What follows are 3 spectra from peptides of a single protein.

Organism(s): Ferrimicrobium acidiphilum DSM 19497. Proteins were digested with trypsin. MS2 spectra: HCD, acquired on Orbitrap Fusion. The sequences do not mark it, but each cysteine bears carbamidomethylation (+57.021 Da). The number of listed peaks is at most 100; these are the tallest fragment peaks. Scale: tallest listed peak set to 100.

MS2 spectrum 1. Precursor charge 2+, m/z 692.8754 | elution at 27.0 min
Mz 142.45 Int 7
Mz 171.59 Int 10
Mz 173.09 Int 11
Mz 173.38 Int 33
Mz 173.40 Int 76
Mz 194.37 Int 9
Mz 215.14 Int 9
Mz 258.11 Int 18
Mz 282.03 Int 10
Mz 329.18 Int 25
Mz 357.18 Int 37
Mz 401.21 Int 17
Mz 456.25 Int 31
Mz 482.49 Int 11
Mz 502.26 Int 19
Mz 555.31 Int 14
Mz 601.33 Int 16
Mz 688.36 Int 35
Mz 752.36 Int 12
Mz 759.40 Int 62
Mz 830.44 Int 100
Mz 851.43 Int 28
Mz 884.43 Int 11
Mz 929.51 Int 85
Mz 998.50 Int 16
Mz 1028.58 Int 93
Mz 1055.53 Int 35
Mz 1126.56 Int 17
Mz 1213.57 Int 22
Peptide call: AEGVVVAASVTPQ(deam)R
Probability correct: 0.95
Other candidates: none
Assigned peaks: y3 +PQ(deam)R at 401.21 | y4 +T at 502.26 | y5 +V at 601.33 | y6 +S at 688.36 | y7 +A at 759.40 | y8 +A at 830.44 | y9 +V at 929.51 | y10 +V at 1028.58 | b3 +AEG at 258.11 | b4 +V at 357.18 | b5 +V at 456.25 | b6 +V at 555.31 | a2 at 173.09 | a4 at 329.18

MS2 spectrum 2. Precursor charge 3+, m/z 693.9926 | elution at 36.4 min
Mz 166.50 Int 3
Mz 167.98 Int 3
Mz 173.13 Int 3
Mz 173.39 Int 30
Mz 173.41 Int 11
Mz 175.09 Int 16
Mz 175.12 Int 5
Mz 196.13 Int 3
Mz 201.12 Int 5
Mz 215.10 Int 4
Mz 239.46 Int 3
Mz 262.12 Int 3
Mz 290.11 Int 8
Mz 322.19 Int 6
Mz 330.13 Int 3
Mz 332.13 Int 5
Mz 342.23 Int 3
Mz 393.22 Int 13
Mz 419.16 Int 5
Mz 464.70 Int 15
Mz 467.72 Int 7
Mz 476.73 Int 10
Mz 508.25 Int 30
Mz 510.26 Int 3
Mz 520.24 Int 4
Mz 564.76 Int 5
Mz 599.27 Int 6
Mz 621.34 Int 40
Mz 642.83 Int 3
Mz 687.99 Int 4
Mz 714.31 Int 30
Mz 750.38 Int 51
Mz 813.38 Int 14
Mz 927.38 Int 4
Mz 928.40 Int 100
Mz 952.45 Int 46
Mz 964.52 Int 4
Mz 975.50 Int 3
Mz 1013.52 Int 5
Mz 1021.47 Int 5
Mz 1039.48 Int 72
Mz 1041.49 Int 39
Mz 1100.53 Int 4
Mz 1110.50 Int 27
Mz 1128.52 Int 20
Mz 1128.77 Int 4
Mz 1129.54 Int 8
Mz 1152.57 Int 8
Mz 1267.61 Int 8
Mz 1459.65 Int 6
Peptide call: TRDPEDVDISW(ox)EIDAFR
Probability correct: 0.90
Other candidates: none
Assigned peaks: y1 +R at 175.12 | y2 +F at 322.19 | y3 +A at 393.22 | y4 +D at 508.25 | y5 +I at 621.34 | y6 +E at 750.38 | y7 +W(ox) at 952.45 | y7++ at 476.73 | y8 +S at 1039.48 | y8++ at 520.24 | y9 +I at 1152.57 | y10 +D at 1267.61 | b5 at 599.27 | b6 +D at 714.31 | b7 +V at 813.38 | b8 +D at 928.40 | b8++ at 464.70 | b9 +I at 1041.49 | b10 +S at 1128.52 | b10++ at 564.76 | b12 +W(ox)E at 1459.65 | y7-H2O++ at 467.72 | y8-H2O at 1021.47 | b10-H2O at 1110.50 | a10 at 1100.53 | precursor-H2O+++ at 687.99 | int. IS-CO at 173.13 | int. IS at 201.12 | int. DV at 215.10 | int. SW(ox)-CO at 262.12 | int. SW(ox) at 290.11 | int. DVD at 330.13 | int. W(ox)E at 332.13 | int. SW(ox)E at 419.16

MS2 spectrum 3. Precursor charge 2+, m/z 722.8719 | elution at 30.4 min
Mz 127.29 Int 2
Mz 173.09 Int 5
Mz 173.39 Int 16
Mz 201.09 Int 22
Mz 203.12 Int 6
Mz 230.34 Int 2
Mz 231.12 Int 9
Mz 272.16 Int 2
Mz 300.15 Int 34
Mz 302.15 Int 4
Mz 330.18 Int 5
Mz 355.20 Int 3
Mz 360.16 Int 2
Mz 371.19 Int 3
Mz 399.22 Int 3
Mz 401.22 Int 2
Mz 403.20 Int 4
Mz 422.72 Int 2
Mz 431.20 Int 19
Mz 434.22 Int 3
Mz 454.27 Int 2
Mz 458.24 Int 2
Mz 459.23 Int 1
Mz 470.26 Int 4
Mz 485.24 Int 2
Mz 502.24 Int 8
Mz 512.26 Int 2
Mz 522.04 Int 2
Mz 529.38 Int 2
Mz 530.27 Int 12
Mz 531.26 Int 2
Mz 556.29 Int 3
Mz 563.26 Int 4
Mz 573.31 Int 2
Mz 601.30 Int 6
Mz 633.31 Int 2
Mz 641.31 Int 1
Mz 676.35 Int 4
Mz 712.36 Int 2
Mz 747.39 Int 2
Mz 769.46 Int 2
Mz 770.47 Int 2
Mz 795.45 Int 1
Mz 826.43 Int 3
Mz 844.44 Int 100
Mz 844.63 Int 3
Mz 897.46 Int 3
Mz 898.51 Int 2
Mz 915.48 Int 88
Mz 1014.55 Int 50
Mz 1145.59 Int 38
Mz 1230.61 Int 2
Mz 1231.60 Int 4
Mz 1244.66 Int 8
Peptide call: AEVMVAPALQ(deam)TEGK
Probability correct: 0.98
Other candidates: none
Assigned peaks: y4 at 434.22 | y5 +Q(deam) at 563.26 | y6 +L at 676.35 | y7 +A at 747.39 | y8 +P at 844.44 | y8++ at 422.72 | y9 +A at 915.48 | y9++ at 458.24 | y10 +V at 1014.55 | y11 +M at 1145.59 | y12 +V at 1244.66 | b2 +AE at 201.09 | b3 +V at 300.15 | b4 +M at 431.20 | b5 +V at 530.27 | b6 +A at 601.30 | y8-H2O at 826.43 | y9-H2O at 897.46 | b5-H2O at 512.26 | a2 at 173.09 | a3 at 272.16 | a4 at 403.20 | int. VM-CO at 203.12 | int. VM at 231.12 | int. MVA at 302.15 | int. VMV at 330.18 | int. EVM at 360.16 | int. VMVA at 401.22 | int. EVMV at 459.23

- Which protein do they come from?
  Putative oxidoreductase (FEAC_05060, A0A0D8FWX2).

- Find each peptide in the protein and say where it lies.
  TRDPEDVDISWEIDAFR (29-45), AEGVVVAASVTPQR (129-142), AEVMVAPALQTEGK (362-375).

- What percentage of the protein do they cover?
  In residues: 45 of 387, or 12%.